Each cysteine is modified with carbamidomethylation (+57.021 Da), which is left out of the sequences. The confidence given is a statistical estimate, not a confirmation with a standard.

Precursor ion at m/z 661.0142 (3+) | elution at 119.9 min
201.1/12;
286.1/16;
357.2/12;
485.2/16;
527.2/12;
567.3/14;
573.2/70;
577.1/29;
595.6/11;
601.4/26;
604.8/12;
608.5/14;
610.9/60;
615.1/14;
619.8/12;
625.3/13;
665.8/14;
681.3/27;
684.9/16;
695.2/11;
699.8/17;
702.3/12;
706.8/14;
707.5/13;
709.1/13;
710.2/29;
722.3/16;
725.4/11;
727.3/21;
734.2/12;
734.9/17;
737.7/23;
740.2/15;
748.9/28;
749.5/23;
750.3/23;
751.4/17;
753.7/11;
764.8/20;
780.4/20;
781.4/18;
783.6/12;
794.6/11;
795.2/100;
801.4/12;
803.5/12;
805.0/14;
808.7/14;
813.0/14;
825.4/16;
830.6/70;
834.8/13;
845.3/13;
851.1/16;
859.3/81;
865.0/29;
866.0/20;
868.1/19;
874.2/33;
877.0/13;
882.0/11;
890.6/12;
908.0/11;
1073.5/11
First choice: DLQGLQFSALKVPVYSTD, probability 99%
Mods: none; Elemental formula: C90H141N21O29; Precursor mass error: +0.2 ppm; Explained intensity: 23%; Bond coverage: 10 of 17; From protein: Fatty acid synthase subunit beta (fas1, Q9UUG0); Neutral mass: 1980.021 Da; Residues whose order the peaks leave open: D1-L2, G4-L5, Q6-L10, T17-D18
Marked peaks:
485.2 → y4
681.3 → y6
780.4 → y7
813.0 → y15 2+
877.0 → y16 2+
357.2 → b3
527.2 → b5
1073.5 → b10
601.4 → b11 2+
699.8 → b13 2+
748.9 → b14 2+
830.6 → b15 2+
874.2 → b16 2+
201.1 → a2

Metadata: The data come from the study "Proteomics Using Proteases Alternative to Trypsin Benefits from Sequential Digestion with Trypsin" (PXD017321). Taxonomy: Schizosaccharomyces pombe OY26. Experimental condition: strain: oy26; material: whole cell lysate; extract: in-gel digest with AspN. Proteolysis was carried out with Asp-N. Fragmentation by CID; spectra measured on LTQ Orbitrap Elite. Expect fragment mass errors of up to 0.5 m/z.